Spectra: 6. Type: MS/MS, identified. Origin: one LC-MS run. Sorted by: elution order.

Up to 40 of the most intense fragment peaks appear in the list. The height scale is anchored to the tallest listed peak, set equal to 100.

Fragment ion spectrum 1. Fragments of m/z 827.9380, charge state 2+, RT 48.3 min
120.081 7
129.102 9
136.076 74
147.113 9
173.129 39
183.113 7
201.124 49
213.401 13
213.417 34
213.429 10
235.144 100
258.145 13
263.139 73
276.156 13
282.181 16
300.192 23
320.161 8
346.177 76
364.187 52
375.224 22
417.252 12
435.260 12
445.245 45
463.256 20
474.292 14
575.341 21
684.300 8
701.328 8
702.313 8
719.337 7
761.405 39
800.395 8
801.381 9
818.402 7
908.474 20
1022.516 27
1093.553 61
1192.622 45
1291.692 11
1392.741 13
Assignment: FVTVQATFGTQ[+0.9840]VVEK - 0.85
Chemical formula: C76H119N17O24
Matched peaks: 120.081: immonium F | 129.102: y(1)-H2O | 147.113: y(1) | 258.145: y(2)-H2O | 276.156: y(2) | 375.224: y(3) | 474.292: y(4) | 761.405: y(7) | 908.474: y(8)

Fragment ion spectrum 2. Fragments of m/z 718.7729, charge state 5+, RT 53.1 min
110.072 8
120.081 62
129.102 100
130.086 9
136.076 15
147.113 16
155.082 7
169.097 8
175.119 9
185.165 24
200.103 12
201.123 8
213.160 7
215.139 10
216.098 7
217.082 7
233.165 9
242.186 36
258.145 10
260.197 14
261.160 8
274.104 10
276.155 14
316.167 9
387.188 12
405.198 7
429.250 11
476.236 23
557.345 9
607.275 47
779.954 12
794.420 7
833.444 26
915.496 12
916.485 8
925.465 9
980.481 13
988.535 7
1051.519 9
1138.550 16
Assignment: LKPAFIKPYGTVTAANSSFLTDGASAM[+15.9949]LIMAEEK as its M+1 isotope - 0.90
Chemical formula: C161H258N38O50S2
Matched peaks: 120.081: immonium F | 129.102: y(1)-H2O | 130.086: y(1)-NH3 | 136.076: immonium Y | 147.113: y(1) | 169.097: internal PA | 201.123: internal TV | 215.139: internal LT | 216.098: internal GAS | 217.082: internal TD | 233.165: internal FI-CO | 242.186: b(2) | 258.145: y(2)-H2O | 261.160: internal FI | 274.104: internal TDG | 276.155: y(2) | 316.167: internal PAF | 387.188: y(3)-H2O | 405.198: y(3) | 429.250: internal PAFI | 476.236: y(4) | 557.345: b(5) | 607.275: y(5) | 779.954: b(15)^2 | 833.444: y(7) | 915.496: b(18)-NH3^2 | 916.485: y(8)-CH4SO | 980.481: y(8) | 988.535: b(19)-H2O^2 | 1051.519: y(9) | 1138.550: y(10)

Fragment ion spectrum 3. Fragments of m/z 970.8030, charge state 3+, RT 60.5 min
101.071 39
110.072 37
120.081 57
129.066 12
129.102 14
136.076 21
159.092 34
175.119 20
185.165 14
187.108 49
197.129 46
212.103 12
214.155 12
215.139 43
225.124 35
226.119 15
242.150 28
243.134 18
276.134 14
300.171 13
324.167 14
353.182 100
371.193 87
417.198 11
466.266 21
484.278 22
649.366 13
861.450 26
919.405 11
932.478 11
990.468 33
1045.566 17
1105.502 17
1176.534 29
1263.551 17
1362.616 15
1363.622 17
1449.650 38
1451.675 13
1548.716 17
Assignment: EIQLWFQSSELVSWADGGQHSSIHPA as its M+1 isotope - 0.90
Chemical formula: C131H189N35O41
Matched peaks: 101.071: immonium Q | 110.072: immonium H | 120.081: immonium F | 159.092: immonium W | 187.108: y(2) | 214.155: internal IQ-CO | 215.139: a(2) | 225.124: b(2)-H2O | 242.150: internal IQ | 243.134: b(2) | 276.134: internal FQ | 300.171: internal LW | 324.167: y(3) | 353.182: b(3)-H2O | 371.193: b(3) | 417.198: internal SSEL | 466.266: b(4)-H2O | 484.278: b(4) | 990.468: y(10) | 1105.502: y(11) | 1176.534: y(12) | 1362.616: y(13) | 1363.622: y(13) M+1 | 1449.650: y(14) | 1548.716: y(15)

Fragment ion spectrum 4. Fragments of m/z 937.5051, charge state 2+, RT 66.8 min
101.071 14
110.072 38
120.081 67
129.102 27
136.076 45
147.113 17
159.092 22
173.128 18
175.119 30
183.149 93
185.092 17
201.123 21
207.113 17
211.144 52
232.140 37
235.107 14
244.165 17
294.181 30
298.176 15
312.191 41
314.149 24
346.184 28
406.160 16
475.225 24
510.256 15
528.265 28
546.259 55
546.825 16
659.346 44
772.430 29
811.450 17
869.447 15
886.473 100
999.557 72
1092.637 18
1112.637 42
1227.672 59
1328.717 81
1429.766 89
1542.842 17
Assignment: FSPLTTN[+0.9840]LINLLAENGR - 0.99
Chemical formula: C83H136N22O27
Matched peaks: 120.081: immonium F | 175.119: y(1) | 183.149: internal PL-CO | 185.092: internal SP | 207.113: a(2) | 211.144: internal PL | 232.140: y(2) | 235.107: b(2) | 294.181: internal PLT-H2O | 298.176: internal SPL | 312.191: internal PLT | 314.149: b(3)-H2O | 346.184: y(3) | 475.225: y(4) | 528.265: internal PLTTN[+0.9840] | 546.259: y(5) | 659.346: y(6) | 772.430: y(7) | 811.450: y(15)-H2O^2 | 869.447: y(8)-NH3 | 886.473: y(8) | 999.557: y(9) | 1112.637: y(10) | 1227.672: y(11) | 1328.717: y(12) | 1429.766: y(13) | 1542.842: y(14)

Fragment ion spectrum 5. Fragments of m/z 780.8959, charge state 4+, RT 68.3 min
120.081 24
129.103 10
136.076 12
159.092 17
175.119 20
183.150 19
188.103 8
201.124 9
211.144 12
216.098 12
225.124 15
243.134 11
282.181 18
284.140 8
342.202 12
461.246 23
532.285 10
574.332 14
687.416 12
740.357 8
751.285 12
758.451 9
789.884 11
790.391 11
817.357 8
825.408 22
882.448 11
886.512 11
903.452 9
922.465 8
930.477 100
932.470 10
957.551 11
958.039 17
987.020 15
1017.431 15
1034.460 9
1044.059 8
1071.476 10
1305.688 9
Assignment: NTWGDFLEAILPLAVQAAMEENVEFRR as its M+1 isotope - 0.90
Chemical formula: C140H215N37O42S
Matched peaks: 120.081: immonium F | 159.092: immonium W | 175.119: y(1) | 183.150: internal LP-CO | 188.103: a(2) | 211.144: internal LP | 216.098: b(2) | 225.124: internal LE-H2O | 243.134: internal LE | 282.181: internal PLA | 532.285: internal VEFR | 740.357: y(12)^2 | 789.884: y(13)^2 | 790.391: y(13)^2 M+1 | 817.357: b(7)-NH3 | 825.408: y(14)^2 | 930.477: y(16)^2 | 987.020: y(17)^2 | 1017.431: b(9)-NH3 | 1034.460: b(9)

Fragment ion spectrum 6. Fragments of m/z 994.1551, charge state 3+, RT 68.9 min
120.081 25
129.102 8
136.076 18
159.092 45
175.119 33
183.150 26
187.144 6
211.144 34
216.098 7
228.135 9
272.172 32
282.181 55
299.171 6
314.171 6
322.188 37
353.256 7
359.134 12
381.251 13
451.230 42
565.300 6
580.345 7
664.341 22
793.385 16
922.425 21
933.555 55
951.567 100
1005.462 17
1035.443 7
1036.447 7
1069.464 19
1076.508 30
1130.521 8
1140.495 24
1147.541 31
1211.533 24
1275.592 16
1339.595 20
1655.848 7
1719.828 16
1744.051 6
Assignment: NTWGDFLEAILPLAVQAAM[+15.9949]EENVEFR as its M+1 isotope - 0.98
Chemical formula: C134H203N33O42S
Matched peaks: 120.081: immonium F | 159.092: immonium W | 175.119: y(1) | 183.150: internal LP-CO | 211.144: internal LP | 216.098: b(2) | 228.135: internal VQ | 282.181: internal PLA | 299.171: internal AVQ | 314.171: internal LEA | 322.188: y(2) | 359.134: internal WGD | 381.251: internal PLAV | 451.230: y(3) | 580.345: internal PLAVQA | 664.341: y(5) | 793.385: y(6) | 922.425: y(7) | 1005.462: y(8)-CH4SO | 1069.464: y(8) | 1076.508: y(9)-CH4SO | 1130.521: b(10)-NH3 | 1140.495: y(9) | 1147.541: b(10) | 1211.533: y(10) | 1275.592: y(11)-CH4SO | 1339.595: y(11) | 1655.848: y(15)-CH4SO | 1719.828: y(15)

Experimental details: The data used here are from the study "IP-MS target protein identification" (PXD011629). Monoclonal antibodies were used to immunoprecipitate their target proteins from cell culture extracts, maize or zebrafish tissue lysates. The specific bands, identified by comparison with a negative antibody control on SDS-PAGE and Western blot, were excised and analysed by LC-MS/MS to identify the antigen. The sample: material: SDS-PAGE gel band of immunoprecipitate; treatment: immunoprecipitation with monoclonal antibody; extract: antibody pull-down, in-gel digest. Digest: trypsin. Which fragmentation method? HCD.